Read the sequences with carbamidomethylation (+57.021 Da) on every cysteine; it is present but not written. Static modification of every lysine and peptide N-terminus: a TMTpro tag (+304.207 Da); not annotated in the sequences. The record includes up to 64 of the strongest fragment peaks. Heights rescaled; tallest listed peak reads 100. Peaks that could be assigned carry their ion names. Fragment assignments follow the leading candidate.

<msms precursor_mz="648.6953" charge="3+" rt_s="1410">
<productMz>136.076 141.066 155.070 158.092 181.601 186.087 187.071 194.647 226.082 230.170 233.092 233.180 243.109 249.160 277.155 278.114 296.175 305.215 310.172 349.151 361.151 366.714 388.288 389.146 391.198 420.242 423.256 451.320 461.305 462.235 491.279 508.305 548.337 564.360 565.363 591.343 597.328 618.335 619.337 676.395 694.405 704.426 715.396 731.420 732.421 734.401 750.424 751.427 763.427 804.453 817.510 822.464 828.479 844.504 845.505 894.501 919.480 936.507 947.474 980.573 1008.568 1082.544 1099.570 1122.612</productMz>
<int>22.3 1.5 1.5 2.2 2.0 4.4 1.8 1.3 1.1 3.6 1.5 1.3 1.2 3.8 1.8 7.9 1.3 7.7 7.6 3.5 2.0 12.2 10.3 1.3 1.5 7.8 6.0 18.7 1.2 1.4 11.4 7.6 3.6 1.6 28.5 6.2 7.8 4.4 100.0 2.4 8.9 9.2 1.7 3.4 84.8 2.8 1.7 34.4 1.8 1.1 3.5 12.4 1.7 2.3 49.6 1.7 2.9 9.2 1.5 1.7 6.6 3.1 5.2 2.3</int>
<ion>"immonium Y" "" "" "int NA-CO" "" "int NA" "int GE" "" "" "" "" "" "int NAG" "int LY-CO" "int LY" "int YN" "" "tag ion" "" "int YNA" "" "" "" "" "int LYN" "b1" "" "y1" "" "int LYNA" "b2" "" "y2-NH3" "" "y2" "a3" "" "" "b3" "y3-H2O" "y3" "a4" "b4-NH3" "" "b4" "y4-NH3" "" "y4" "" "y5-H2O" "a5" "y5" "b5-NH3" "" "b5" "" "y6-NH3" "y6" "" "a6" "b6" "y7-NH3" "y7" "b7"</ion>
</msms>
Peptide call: DAQILYNAGENK (confidence 99%)
Precursor mass error: +1.6 ppm
Backbone bonds with an ion: 11 of 11
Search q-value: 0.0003
Residues whose order the peaks leave open: none

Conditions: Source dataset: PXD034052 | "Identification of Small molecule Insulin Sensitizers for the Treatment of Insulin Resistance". The sample was taken from Mus musculus. Conditions of this sample: multiplex: pooled TMTpro-16plex channels of mixed experimental conditions. Proteolysis: trypsin. Setup: Orbitrap Eclipse, HCD.